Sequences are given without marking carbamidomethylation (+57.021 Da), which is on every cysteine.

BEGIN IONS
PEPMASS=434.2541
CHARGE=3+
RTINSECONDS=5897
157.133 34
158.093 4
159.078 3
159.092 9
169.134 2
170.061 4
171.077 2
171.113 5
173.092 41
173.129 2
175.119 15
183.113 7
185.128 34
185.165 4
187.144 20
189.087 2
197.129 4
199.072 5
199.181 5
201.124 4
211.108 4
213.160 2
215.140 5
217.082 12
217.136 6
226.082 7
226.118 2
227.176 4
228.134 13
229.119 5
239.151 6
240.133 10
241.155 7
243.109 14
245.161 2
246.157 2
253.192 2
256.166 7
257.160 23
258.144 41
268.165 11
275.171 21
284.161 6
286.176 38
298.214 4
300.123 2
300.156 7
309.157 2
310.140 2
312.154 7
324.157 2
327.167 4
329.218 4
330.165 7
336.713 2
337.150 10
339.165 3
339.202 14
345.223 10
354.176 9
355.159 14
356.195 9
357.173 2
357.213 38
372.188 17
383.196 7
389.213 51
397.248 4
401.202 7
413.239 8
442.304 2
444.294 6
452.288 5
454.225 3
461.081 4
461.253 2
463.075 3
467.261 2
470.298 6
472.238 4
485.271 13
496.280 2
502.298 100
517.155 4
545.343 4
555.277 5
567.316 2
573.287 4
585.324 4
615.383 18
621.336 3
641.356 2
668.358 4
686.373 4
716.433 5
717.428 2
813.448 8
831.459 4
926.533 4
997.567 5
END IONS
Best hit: TAIALDTILNQK (prob. 0.99)
Modifications: none
Formula: C57H101N15O19
Explained intensity: 75%
Bonds covered: 9 of 11
Source protein: ATP synthase subunit alpha (atpA, Q5LNN9)
Organism: Ruegeria pomeroyi
Observed mass: 1299.740 Da
Residues the ladder does not order: T1-A2, Q11-K12
Ion assignments:
- int AI-CO, 157.133
- b2, 173.092
- int AI, 185.128
- int TI-CO, 187.144
- int DT-CO, 189.087
- int TI-H2O, 197.129
- int DT-H2O, 199.072
- int IL-CO, 199.181
- int LD-CO, 201.124
- int TI, 215.140
- int DT, 217.082
- int IL, 227.176
- int LN, 228.134
- int LD, 229.119
- int NQ, 243.109
- int AIA, 256.166
- y2-H2O, 257.160
- y2-NH3, 258.144
- b3-H2O, 268.165
- y2, 275.171
- b3, 286.176
- int IAL, 298.214
- int ALD, 300.156
- int LDT-H2O, 312.154
- a4, 329.218
- int LDT, 330.165
- b4-H2O, 339.202
- int LNQ, 356.195
- b4, 357.213
- y3-NH3, 372.188
- y3, 389.213
- int ALDT, 401.202
- int IALD, 413.239
- a5, 442.304
- b5-H2O, 452.288
- b5, 470.298
- y4-NH3, 485.271
- y4, 502.298
- b6-H2O, 567.316
- b6, 585.324
- y5, 615.383
- b7-H2O, 668.358
- b7, 686.373
- y6, 716.433
- y7-H2O, 813.448
- y7, 831.459
- y8-H2O, 926.533
- y9-H2O, 997.567

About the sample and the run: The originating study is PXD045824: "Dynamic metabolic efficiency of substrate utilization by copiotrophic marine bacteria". The study's record names Alteromonas macleodii and Ruegeria pomeroyi DSS-3. Sample conditions: strain: DSS-3; material: cells; medium: glucose + acetate. Peptides were produced with trypsin as the protease. MS/MS acquired on Orbitrap Fusion.